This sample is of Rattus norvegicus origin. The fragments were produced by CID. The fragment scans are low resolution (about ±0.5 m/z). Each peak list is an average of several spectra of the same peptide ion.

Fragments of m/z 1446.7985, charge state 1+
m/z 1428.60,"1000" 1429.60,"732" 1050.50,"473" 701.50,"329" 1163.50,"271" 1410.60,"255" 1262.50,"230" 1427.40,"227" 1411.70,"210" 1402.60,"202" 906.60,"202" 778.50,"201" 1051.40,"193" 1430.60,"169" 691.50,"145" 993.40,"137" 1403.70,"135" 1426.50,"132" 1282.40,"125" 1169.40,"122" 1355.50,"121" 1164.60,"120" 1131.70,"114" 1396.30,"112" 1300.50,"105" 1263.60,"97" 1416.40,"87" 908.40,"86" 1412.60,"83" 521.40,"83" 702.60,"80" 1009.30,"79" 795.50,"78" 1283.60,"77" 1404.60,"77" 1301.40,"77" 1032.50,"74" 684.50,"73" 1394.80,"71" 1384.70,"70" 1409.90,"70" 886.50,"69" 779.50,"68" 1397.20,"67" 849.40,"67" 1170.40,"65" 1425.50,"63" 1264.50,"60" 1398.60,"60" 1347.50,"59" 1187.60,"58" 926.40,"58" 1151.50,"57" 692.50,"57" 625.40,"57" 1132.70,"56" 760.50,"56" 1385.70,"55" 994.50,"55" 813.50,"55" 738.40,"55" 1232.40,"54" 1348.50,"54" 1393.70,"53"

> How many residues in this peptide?
It contains 15 residues.

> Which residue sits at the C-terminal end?
Lysine, i.e. K.

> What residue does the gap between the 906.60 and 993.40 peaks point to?
The observed gap, 86.80, agrees with the residue mass of serine (S), 87.03.

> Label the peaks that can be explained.
1428.60 p-H2O | 1050.50 y11 | 1163.50 y12 | 1262.50 y13 | 906.60 y9 | 778.50 y7 | 1051.40 y11 iso1 | 691.50 y6 | 993.40 y10 | 1169.40 b13-H2O | 1164.60 y12 iso1 | 1300.50 b14 | 1263.60 y13 iso1 | 908.40 b11-H2O | 521.40 y4 | 1301.40 b14 iso1 | 779.50 y7 iso1 | 1170.40 b13-H2O iso1 | 692.50 y6 iso1 | 994.50 y10 iso1 | 738.40 b9-H2O

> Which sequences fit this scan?
IAVIGSGASGLTC(+57.02)IK
Certainty: firm, 99%

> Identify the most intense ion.
Peak m/z 1428.60 -> p-H2O: the whole peptide after loss of water.

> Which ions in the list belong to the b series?
b14.

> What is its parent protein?
Flavin-containing monooxygenase 5 (Fmo5, Q8K4C0), residues 6 to 20.